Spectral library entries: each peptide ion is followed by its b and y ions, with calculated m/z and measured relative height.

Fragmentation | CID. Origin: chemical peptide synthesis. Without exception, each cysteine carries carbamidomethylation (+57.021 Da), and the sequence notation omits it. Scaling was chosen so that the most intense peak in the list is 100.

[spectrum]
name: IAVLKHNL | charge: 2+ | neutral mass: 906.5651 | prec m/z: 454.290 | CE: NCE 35
 mass/charge    rel. int.          ion
--------------------------------------
    185.1284           22           b2
    246.1448            5           y2
    284.1969           13           b3
    312.6950            1         y5^2
    362.2292           66         y6^2
    383.2037            9           y3
    388.7425           35         b7^2
    397.2809            5           b4
    397.7478          100         y7^2
    511.2987           17           y4
    525.3759            1           b5
    624.3828           30           y5
    662.4348            2           b6
    723.4512           33           y6
    776.4777            3           b7
    794.4883            8           y7

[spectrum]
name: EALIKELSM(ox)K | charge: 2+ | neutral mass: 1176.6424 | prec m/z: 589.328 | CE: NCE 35
 mass/charge    rel. int.          ion
--------------------------------------
    201.0870           17           b2
    294.1482            8           y2
    314.1711           33           b3
    376.2046            4         y6^2
    381.1802           29           y3
    399.2420            8         b7^2
    427.2551            8           b4
    432.7466           12         y7^2
    489.2886           46         y8^2
    494.2643           25           y4
    524.8072           29         y9^2
    623.3069           46           y5
    684.3926           17           b6
    751.4019          100           y6
    797.4767           12           b7
    864.4859           42           y7
    977.5700            8           y8
   1031.5442            8           b9

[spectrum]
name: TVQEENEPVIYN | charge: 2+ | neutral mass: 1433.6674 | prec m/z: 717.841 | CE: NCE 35
 mass/charge    rel. int.          ion
--------------------------------------
    296.1241           37           y2
    329.1819            1           b3
    409.2082           16           y3
    458.2245            6           b4
    508.2766            2           y4
    587.2672           19           b5
    605.3293           68           y5
    701.3101           32           b6
    734.3719           13           y6
    830.3527           63           b7
    848.4149           21           y7
    977.4575            4           y8
   1026.4739           42           b9
   1106.5000            3           y9
   1139.5579          100          b10
   1302.6212           24          b11

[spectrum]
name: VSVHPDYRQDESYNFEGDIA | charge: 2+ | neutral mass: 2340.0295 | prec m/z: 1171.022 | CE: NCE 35
 mass/charge    rel. int.          ion
--------------------------------------
    423.2350            8           b4
    635.3148           14           b6
    651.2985            2           y6
    765.3414            2           y7
    788.8550            2        b13^2
    798.3781            1           b7
    845.8764            6        b14^2
    911.3818            3        y15^2
    919.4106           15        b15^2
    954.4792            4           b8
    959.9081            3        y16^2
    983.9319           31        b16^2
   1012.4427            6        b17^2
   1028.4376           16        y17^2
   1069.9562          100        b18^2
   1077.9718            8        y18^2
   1082.5377            8           b9
   1121.4878            2        y19^2
   1126.4982           39        b19^2
   1144.4794            4          y10
   1197.5647           13          b10
   1326.6073            7          b11
   1413.6393            2          b12
   1543.6659            2          y13
   1576.7026            7          b13
   1690.7456            4          b14
   1706.7292           15          y14
   1837.8140            2          b15
   1918.8090           11          y16

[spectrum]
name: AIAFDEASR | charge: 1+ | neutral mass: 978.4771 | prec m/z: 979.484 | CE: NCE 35
 mass/charge    rel. int.          ion
--------------------------------------
    333.1881           21           y3
    403.2340            3           b4
    462.2307          100           y4
    518.2609            1           b5
    577.2576           15           y5
    647.3035            6           b6
    718.3406            9           b7
    724.3260           11           y6
    795.3632           12           y7
    805.3727            3           b8
    908.4472            5           y8

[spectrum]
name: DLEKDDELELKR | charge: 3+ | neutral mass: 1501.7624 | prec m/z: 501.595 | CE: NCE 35
 mass/charge    rel. int.          ion
--------------------------------------
    175.1190           12           y1
    208.6526            7         y3^2
    229.1183           17           b2
    243.6316            7         b4^2
    273.1739            3         y4^2
    303.2139           14           y2
    329.7159           77         y5^2
    358.1609            4           b3
    394.2372           32         y6^2
    416.2980           50           y3
    423.1798            2         b7^2
    451.7507           18         y7^2
    479.7218            2         b8^2
    486.2558            5           b4
    509.2642            8         y8^2
    544.2431            1         b9^2
    545.3406           52           y4
    573.3117           42         y9^2
    601.2828           11           b5
    637.8329          100        y10^2
    658.4246           11           y5
    694.3750            2        y11^2
    716.3098           25           b6
    787.4672            4           y6
    845.3523           45           b7
    902.4942            3           y7
    958.4364            7           b8
   1017.5211            3           y8
   1087.4790            5           b9
   1200.5630            1          b10

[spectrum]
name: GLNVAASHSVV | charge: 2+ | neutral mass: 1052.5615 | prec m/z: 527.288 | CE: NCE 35
 mass/charge    rel. int.          ion
--------------------------------------
    217.1547            1           y2
    285.1557            6           b3
    375.6983            1         b8^2
    384.2242           10           b4
    385.2138           11         y8^2
    419.2143           25         b9^2
    441.2456            4           y4
    442.2352            5         y9^2
    455.2613          100           b5
    468.7485           94        b10^2
    599.3148           11           y6
    670.3519           30           y7
    750.3893            2           b8
    769.4203            4           y8
    837.4213           10           b9
    883.4632            3           y9
    936.4897           24          b10